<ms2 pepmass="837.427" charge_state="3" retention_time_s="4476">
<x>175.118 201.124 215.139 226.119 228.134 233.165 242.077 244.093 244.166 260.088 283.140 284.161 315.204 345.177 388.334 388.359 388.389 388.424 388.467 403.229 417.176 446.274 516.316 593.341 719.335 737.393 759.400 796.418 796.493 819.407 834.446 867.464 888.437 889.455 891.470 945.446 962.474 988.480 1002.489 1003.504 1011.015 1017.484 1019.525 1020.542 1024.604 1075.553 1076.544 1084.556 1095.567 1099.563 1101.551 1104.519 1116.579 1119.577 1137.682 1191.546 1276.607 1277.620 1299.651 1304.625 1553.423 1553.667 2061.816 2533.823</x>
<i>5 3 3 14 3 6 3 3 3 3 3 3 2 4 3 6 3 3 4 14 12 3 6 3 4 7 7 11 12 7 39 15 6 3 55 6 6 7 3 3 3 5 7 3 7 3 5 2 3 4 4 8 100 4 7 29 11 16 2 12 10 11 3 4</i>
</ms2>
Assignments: 403.229: y4, 516.316: y5 +L, 759.400: y7 +NE, 888.437: y8 +E, 1017.484: y9 +E, 1104.519: y10 +S, 1191.546: y11 +S, 1304.625: y12 +I, 201.124: y2-NH3, 819.407: b7-NH3, 962.474: b9-H2O, 1075.553: b10-H2O, 1076.544: b10-NH3, 233.165: a2, 345.177: SGSL internal
Leading candidate: IFFNLNSGSLIISSEENELGQAK
Probability correct: 90%
Modifications: none
Molecular formula: C111H176N28O38
Share of listed intensity explained: 21%
Bond coverage: 8 of 22
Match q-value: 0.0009
From protein: Beta sliding clamp (dnaN, A0A0B7GV75)
Precursor neutral mass: 2509.259 Da
Order not shown by the fragments: I1-I11, N17-E18, G20-K23
Likely also present: AGFSVQEVSTLIC(cam)PQGPGSFTGLR, charge 3, m/z 836.76; its peaks: 175.118: y1, 446.274: y4, 593.341: y5, 719.335: b7, 737.393: y7, 834.446: y8, 891.470: y9, 1019.525: y10, 1116.579: y11, 1276.607: y12

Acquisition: Conditions of this sample: organism: Treponema phagedenis; material: cell pellet. Protease: trypsin. Mass spectrometer: Q Exactive.